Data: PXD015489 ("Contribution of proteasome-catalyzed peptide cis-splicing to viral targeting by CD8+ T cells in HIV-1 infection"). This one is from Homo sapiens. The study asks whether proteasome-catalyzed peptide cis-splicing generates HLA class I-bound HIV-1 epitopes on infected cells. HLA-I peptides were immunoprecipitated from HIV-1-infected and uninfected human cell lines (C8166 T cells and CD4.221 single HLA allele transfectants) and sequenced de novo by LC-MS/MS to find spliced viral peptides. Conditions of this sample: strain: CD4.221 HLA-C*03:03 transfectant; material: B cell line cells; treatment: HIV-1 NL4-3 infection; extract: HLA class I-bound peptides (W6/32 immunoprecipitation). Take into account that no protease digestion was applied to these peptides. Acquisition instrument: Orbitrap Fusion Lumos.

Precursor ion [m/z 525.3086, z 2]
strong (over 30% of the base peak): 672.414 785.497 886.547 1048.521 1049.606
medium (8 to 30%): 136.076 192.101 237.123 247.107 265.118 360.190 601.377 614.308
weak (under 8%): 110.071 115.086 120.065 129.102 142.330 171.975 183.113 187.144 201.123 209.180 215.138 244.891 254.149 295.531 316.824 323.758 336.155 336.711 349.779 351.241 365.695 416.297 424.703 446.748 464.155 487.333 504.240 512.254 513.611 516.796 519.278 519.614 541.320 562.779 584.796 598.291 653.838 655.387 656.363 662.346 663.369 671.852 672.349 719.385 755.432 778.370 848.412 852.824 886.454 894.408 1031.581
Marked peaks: y3 +RKL at 416.297; y4 +A at 487.333; y5 +N at 601.377; y6 +A at 672.414; y6^2 at 336.711; y7 +I at 785.497; y8 +T at 886.547; b2 +YT at 265.118; y6-17 at 655.387; b2-18 at 247.107; b3-18 at 360.190; a2 at 237.123; parent-17^2 at 516.796; parent at 1049.606; internal-TI-28 at 187.144; internal-TI at 215.138; imm Y at 136.076
Match: YTIANARKL (99%)
Mods: none
Formula: C47H80N14O13
Theoretical neutral mass: 1048.6029 Da
Precursor mass error: -0.3 ppm
Bonds covered: 6 of 8
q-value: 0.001
Species: Homo sapiens
Neutral mass: 1048.603 Da
Order taken from the database: R7-L9